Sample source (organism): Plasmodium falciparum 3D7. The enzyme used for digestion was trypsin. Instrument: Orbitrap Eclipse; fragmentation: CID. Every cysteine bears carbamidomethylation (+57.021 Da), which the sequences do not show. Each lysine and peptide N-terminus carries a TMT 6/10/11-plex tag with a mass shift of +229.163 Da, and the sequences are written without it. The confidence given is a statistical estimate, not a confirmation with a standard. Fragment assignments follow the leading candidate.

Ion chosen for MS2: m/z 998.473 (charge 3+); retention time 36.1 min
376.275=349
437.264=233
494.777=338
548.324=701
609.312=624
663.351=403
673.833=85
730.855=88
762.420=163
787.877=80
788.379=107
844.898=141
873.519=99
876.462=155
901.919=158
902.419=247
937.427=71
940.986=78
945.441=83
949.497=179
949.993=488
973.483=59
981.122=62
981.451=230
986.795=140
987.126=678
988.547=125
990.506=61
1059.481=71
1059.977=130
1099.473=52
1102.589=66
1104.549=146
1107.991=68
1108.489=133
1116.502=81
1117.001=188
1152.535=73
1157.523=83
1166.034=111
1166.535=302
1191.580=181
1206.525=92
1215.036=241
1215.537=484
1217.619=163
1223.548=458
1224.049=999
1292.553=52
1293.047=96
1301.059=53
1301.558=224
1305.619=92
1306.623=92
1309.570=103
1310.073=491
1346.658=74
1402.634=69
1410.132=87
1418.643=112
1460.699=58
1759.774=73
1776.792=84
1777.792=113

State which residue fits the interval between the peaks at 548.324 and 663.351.
The spacing comes out at 115.027. That corresponds to aspartate (D), residue mass 115.027.

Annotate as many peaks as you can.
b18²⁺ iso1 1224.05, y3 548.32, b7²⁺ 609.31, b18-NH3²⁺ iso1 1215.54, b18²⁺ 1223.55, y4 663.35, y1 376.28, b5²⁺ 494.78, b17²⁺ iso1 1166.54, b12²⁺ iso1 902.42, b18-NH3²⁺ 1215.04, b4²⁺ 437.26, b16²⁺ iso1 1117.00, y9 1191.58, b7 1217.62, y5 762.42, b12²⁺ 901.92, y6 876.46, y8 1104.55, b11²⁺ 844.90, b16-NH3²⁺ iso1 1108.49, b15²⁺ iso1 1059.98, b5 988.55, y14 iso1 1777.79, b17²⁺ 1166.03, b10²⁺ iso1 788.38, b20²⁺ 1309.57, b4 873.52, y10 iso1 1306.62, y10 1305.62, b9²⁺ 730.86, b8²⁺ 673.83, y14 1776.79, b17-NH3²⁺ 1157.52, b13²⁺ 945.44, b16²⁺ 1116.50, b10²⁺ 787.88, b8 1346.66, y14-NH3 1759.77, b15²⁺ 1059.48, y11-NH3 1402.63, b16-NH3²⁺ 1107.99, b6 1102.59, y7 990.51, y7-NH3 973.48, b9 1460.70, b20-NH3²⁺ 1301.06

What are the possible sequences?
KGNDDNDENNNNSNNNVDGDK [99%]

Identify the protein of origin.
SNF2 helicase, putative (PF3D7_0624600, C6KT82), residues 2151 to 2171.

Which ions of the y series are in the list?
y1, y3, y4, y5, y6, y7, y8, y9, y10 and y14.